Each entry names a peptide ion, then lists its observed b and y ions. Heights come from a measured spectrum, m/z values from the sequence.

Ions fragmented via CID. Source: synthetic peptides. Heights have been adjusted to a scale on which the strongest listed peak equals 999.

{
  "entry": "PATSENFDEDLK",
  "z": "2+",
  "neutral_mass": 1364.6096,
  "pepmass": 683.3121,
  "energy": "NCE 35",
  "peak_mz": [260.20, 270.14, 357.18, 375.22, 383.68, 440.71, 486.22, 504.27, 505.23, 548.74, 599.27, 600.26, 619.29, 634.79, 747.33, 766.36, 862.36, 880.40, 991.40, 1009.45, 1096.48, 1106.43, 1197.53, 1219.51, 1268.56],
  "I": [480, 200, 90, 130, 60, 500, 220, 420, 180, 110, 320, 350, 519, 480, 110, 360, 330, 639, 150, 380, 460, 639, 999, 130, 170],
  "ann": ["y(2)", "b(3)", "b(4)", "y(3)", "y(6)++", "y(7)++", "b(5)", "y(4)", "y(8)++", "y(9)++", "y(10)++", "b(6)", "y(5)", "y(11)++", "b(7)", "y(6)", "b(8)", "y(7)", "b(9)", "y(8)", "y(9)", "b(10)", "y(10)", "b(11)", "y(11)"]
}

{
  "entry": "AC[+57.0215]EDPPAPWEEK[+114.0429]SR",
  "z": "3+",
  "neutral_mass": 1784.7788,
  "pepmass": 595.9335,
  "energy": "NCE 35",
  "peak_mz": [232.08, 262.15, 361.12, 381.69, 474.73, 476.14, 504.29, 523.26, 558.78, 573.20, 607.30, 633.33, 655.83, 670.25, 713.34, 741.29, 762.37, 777.86, 806.34, 838.34, 857.88, 948.45, 1024.42, 1045.51],
  "I": [140, 40, 50, 10, 20, 200, 60, 430, 50, 110, 60, 80, 999, 30, 260, 230, 120, 490, 30, 10, 30, 30, 20, 80],
  "ann": ["b(2)", "y(2)", "b(3)", "y(5)++", "y(6)++", "b(4)", "y(3)", "y(7)++", "y(8)++", "b(5)", "y(9)++", "y(4)", "y(10)++", "b(6)", "y(11)++", "b(7)", "y(5)", "y(12)++", "b(13)++", "b(8)", "y(13)++", "y(6)", "b(9)", "y(7)"]
}

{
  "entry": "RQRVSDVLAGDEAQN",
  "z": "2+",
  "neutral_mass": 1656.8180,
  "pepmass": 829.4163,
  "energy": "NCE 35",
  "peak_mz": [477.78, 513.30, 541.81, 599.32, 627.37, 633.25, 663.84, 687.34, 699.36, 704.28, 742.40, 763.39, 817.37, 916.44, 954.55, 1025.59, 1197.63, 1373.67],
  "I": [20, 30, 30, 999, 20, 10, 140, 20, 50, 30, 210, 260, 10, 100, 20, 10, 40, 10],
  "ann": ["b(8)++", "b(9)++", "b(10)++", "b(11)++", "b(5)", "y(6)", "b(12)++", "y(13)++", "b(13)++", "y(7)", "b(6)", "b(14)++", "y(8)", "y(9)", "b(8)", "b(9)", "b(11)", "y(13)"]
}

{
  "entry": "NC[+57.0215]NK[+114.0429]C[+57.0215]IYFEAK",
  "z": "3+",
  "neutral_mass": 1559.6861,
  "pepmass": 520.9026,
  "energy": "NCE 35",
  "peak_mz": [218.15, 247.63, 275.08, 316.13, 329.17, 347.19, 385.71, 389.12, 396.15, 452.69, 465.72, 494.26, 534.22, 586.79, 607.76, 631.26, 643.81, 657.32, 672.28, 707.80, 723.83, 770.41, 791.29, 904.38, 930.44],
  "I": [80, 20, 90, 70, 120, 30, 50, 80, 120, 370, 160, 340, 70, 70, 30, 80, 330, 999, 90, 30, 110, 220, 90, 40, 40],
  "ann": ["y(2)", "y(4)++", "b(2)", "b(4)++", "y(5)++", "y(3)", "y(6)++", "b(3)", "b(5)++", "b(6)++", "y(7)++", "y(4)", "b(7)++", "y(8)++", "b(8)++", "b(4)", "y(9)++", "y(5)", "b(9)++", "b(10)++", "y(10)++", "y(6)", "b(5)", "b(6)", "y(7)"]
}

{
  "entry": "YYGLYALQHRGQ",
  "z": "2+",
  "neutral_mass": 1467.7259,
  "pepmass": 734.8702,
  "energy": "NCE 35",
  "peak_mz": [327.13, 360.20, 369.70, 384.16, 405.22, 497.24, 543.30, 555.27, 571.81, 625.32, 633.32, 653.34, 660.30, 661.84, 738.40, 809.44, 844.42, 972.50, 1085.59, 1109.54, 1142.61, 1265.64, 1305.67, 1322.66],
  "I": [149, 255, 32, 468, 106, 755, 159, 32, 648, 680, 797, 330, 521, 999, 42, 967, 223, 967, 53, 202, 255, 21, 21, 128],
  "ann": ["b(2)", "y(3)", "y(6)++", "b(3)", "y(7)++", "b(4)", "y(9)++", "b(9)++", "y(10)++", "y(5)", "b(10)++", "y(11)++", "b(5)", "b(11)++", "y(6)", "y(7)", "b(7)", "y(8)", "y(9)", "b(9)", "y(10)", "b(10)", "y(11)", "b(11)"]
}

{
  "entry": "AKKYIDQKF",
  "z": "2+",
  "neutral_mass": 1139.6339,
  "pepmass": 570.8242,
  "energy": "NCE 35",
  "peak_mz": [166.09, 200.14, 294.18, 328.23, 360.21, 407.21, 422.24, 424.24, 471.26, 488.28, 491.30, 535.31, 537.27, 604.38, 650.35, 719.41, 813.41, 847.47, 941.51, 975.56],
  "I": [20, 120, 60, 50, 20, 20, 430, 20, 110, 969, 90, 50, 110, 120, 70, 999, 220, 140, 280, 20],
  "ann": ["y(1)", "b(2)", "y(2)", "b(3)", "b(6)++", "y(6)++", "y(3)", "b(7)++", "y(7)++", "b(8)++", "b(4)", "y(8)++", "y(4)", "b(5)", "y(5)", "b(6)", "y(6)", "b(7)", "y(7)", "b(8)"]
}

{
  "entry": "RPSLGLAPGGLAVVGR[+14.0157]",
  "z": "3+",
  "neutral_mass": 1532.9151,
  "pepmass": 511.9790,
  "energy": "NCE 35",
  "peak_mz": [171.10, 189.13, 246.16, 254.16, 258.17, 312.70, 314.71, 343.22, 345.22, 348.21, 396.74, 420.26, 425.25, 444.29, 453.76, 454.28, 455.78, 540.83, 545.82, 595.36, 624.38, 628.41, 644.89, 673.40, 685.44, 695.42, 742.46, 839.51, 849.49, 906.52, 1019.60, 1090.64],
  "I": [10, 30, 160, 10, 30, 10, 30, 20, 300, 190, 50, 999, 60, 450, 90, 60, 90, 10, 519, 310, 60, 50, 430, 70, 60, 549, 30, 100, 20, 60, 10, 10],
  "ann": ["b(3)++", "y(1)", "y(2)", "b(2)", "y(5)++", "b(6)++", "y(6)++", "y(7)++", "y(3)", "b(7)++", "b(8)++", "y(9)++", "b(9)++", "y(4)", "b(10)++", "b(4)", "y(10)++", "y(12)++", "b(12)++", "b(13)++", "b(6)", "y(6)", "b(14)++", "b(15)++", "y(7)", "b(7)", "y(8)", "y(9)", "b(9)", "b(10)", "b(11)", "b(12)"]
}

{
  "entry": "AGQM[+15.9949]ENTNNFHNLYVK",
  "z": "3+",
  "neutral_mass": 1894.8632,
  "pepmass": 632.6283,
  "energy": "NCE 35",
  "peak_mz": [246.18, 257.12, 387.22, 404.16, 409.24, 460.75, 517.77, 522.33, 533.20, 574.80, 625.32, 636.37, 682.34, 744.32, 746.86, 748.29, 773.43, 820.38, 825.85, 862.34, 875.39, 884.41, 912.92, 920.50, 1034.54],
  "I": [10, 40, 30, 50, 20, 40, 50, 20, 30, 100, 90, 20, 320, 20, 490, 20, 90, 999, 30, 10, 110, 60, 40, 30, 10],
  "ann": ["y(2)", "b(3)", "y(6)++", "b(4)", "y(3)", "y(7)++", "y(8)++", "y(4)", "b(5)", "y(9)++", "y(10)++", "y(5)", "y(11)++", "b(13)++", "y(12)++", "b(7)", "y(6)", "y(13)++", "b(14)++", "b(8)", "b(15)++", "y(14)++", "y(15)++", "y(7)", "y(8)"]
}

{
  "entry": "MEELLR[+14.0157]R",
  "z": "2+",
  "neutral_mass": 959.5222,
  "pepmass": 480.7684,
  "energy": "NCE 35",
  "peak_mz": [175.12, 261.09, 286.21, 345.24, 350.73, 390.13, 393.71, 415.25, 458.32, 503.22, 571.40, 616.30, 700.45, 786.42, 829.49],
  "I": [300, 200, 420, 60, 999, 170, 10, 130, 110, 80, 50, 40, 40, 400, 20],
  "ann": ["y(1)", "b(2)", "y(4)++", "y(2)", "y(5)++", "b(3)", "b(6)++", "y(6)++", "y(3)", "b(4)", "y(4)", "b(5)", "y(5)", "b(6)", "y(6)"]
}

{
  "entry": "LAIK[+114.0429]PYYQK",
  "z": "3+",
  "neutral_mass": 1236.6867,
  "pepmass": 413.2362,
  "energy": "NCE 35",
  "peak_mz": [147.11, 185.13, 270.68, 275.17, 298.21, 301.15, 319.21, 349.68, 400.74, 438.23, 470.75, 482.27, 527.29, 540.35, 546.30, 562.81, 601.30, 698.35],
  "I": [20, 220, 599, 20, 70, 10, 60, 480, 120, 170, 160, 40, 999, 260, 30, 320, 90, 450],
  "ann": ["y(1)", "b(2)", "b(4)++", "y(2)", "b(3)", "y(4)++", "b(5)++", "y(5)++", "b(6)++", "y(3)", "y(6)++", "b(7)++", "y(7)++", "b(4)", "b(8)++", "y(8)++", "y(4)", "y(5)"]
}

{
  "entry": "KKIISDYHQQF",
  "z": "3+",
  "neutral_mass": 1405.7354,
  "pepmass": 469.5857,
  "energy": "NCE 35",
  "peak_mz": [166.09, 242.19, 257.20, 285.70, 294.14, 343.22, 361.67, 370.28, 419.18, 422.20, 424.75, 462.70, 483.37, 493.28, 519.24, 557.31, 559.26, 570.40, 621.34, 639.83, 685.42, 722.33, 837.35, 985.55],
  "I": [193, 21, 11, 21, 32, 107, 11, 21, 21, 54, 32, 140, 32, 161, 11, 322, 21, 21, 999, 75, 32, 54, 21, 11],
  "ann": ["y(1)", "b(4)++", "b(2)", "b(5)++", "y(2)", "b(6)++", "y(5)++", "b(3)", "y(6)++", "y(3)", "b(7)++", "y(7)++", "b(4)", "b(8)++", "y(8)++", "b(9)++", "y(4)", "b(5)", "b(10)++", "y(10)++", "b(6)", "y(5)", "y(6)", "b(8)"]
}

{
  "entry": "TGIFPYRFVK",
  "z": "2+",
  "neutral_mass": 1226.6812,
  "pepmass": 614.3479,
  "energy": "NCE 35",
  "peak_mz": [272.16, 393.25, 405.24, 419.23, 478.77, 491.76, 516.28, 535.31, 541.30, 549.35, 563.82, 712.41, 809.47, 835.45, 956.54, 982.51, 1081.58],
  "I": [220, 10, 100, 50, 639, 40, 10, 110, 30, 30, 90, 30, 999, 40, 290, 70, 240],
  "ann": ["b(3)", "y(3)", "y(6)++", "b(4)", "y(7)++", "b(8)++", "b(5)", "y(8)++", "b(9)++", "y(4)", "y(9)++", "y(5)", "y(6)", "b(7)", "y(7)", "b(8)", "b(9)"]
}

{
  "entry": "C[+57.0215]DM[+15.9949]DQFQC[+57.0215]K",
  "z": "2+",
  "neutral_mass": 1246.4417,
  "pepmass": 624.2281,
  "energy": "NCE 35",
  "peak_mz": [276.06, 307.14, 423.10, 435.20, 486.70, 538.13, 544.21, 582.27, 666.19, 710.33, 813.25, 825.36, 941.31, 972.39, 1087.42, 1101.34],
  "I": [208, 736, 236, 444, 153, 500, 83, 999, 430, 444, 333, 583, 389, 472, 69, 194],
  "ann": ["b(2)", "y(2)", "b(3)", "y(3)", "y(7)++", "b(4)", "y(8)++", "y(4)", "b(5)", "y(5)", "b(6)", "y(6)", "b(7)", "y(7)", "y(8)", "b(8)"]
}

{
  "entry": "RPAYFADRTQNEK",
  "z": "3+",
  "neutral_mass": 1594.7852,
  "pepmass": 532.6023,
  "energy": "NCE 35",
  "peak_mz": [195.60, 244.63, 254.16, 259.63, 276.16, 310.16, 318.17, 325.20, 353.69, 388.21, 390.20, 411.20, 445.72, 481.24, 488.26, 489.25, 518.26, 539.78, 554.77, 603.80, 619.30, 635.33, 636.30, 660.83, 671.82, 706.37, 720.35, 725.35, 775.41, 821.39, 890.43, 961.47],
  "I": [10, 10, 30, 10, 40, 10, 20, 20, 20, 340, 30, 20, 20, 50, 150, 180, 200, 30, 10, 250, 80, 100, 60, 400, 30, 70, 350, 999, 20, 200, 20, 10],
  "ann": ["y(3)++", "b(4)++", "b(2)", "y(4)++", "y(2)", "y(5)++", "b(5)++", "b(3)", "b(6)++", "y(6)++", "y(3)", "b(7)++", "y(7)++", "y(8)++", "b(4)", "b(8)++", "y(4)", "b(9)++", "y(9)++", "b(10)++", "y(5)", "b(5)", "y(10)++", "b(11)++", "y(11)++", "b(6)", "y(12)++", "b(12)++", "y(6)", "b(7)", "y(7)", "y(8)"]
}